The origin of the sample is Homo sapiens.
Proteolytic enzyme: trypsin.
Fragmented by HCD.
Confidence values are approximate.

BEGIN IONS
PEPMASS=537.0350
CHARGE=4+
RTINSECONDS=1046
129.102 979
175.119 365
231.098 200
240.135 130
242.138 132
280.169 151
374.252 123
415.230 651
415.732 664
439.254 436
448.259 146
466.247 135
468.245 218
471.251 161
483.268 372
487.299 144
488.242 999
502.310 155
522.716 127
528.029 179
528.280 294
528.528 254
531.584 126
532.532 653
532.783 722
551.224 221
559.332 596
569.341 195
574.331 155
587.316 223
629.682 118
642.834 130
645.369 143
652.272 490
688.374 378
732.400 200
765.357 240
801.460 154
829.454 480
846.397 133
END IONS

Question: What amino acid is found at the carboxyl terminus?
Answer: R = arginine.

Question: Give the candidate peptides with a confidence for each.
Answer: EEKVKETQEDKLEGGAAKR - 99%

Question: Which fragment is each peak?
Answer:
| m/z | ion |
|---|---|
| 532.783 | parent-NH3++++ |
| 532.532 | parent-H2O++++ |
| 559.332 | y6 |
| 688.374 | y7 |
| 175.119 | y1 |
| 587.316 | y11++ |
| 468.245 | y13+++ |
| 231.098 | a2 |
| 502.310 | y5 |
| 801.460 | y8 |
| 280.169 | y6++ |
| 642.834 | y12-NH3++ |
| 374.252 | y3 |
| 629.682 | y17+++ |

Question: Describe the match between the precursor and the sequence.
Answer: Referenced to the computed m/z of 537.0341, the error is +1.7 ppm.

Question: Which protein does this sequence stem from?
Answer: Band 4.1-like protein 2 (EPB41L2, O43491), residues 174 to 192.

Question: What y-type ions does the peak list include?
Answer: y1, y3, y5, y6, y7, y8, y11, y13 and y17.

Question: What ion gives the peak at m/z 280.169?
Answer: m/z 280.169 is due to y6++, that is, the last 6 residues (GGAAKR), charge 2+.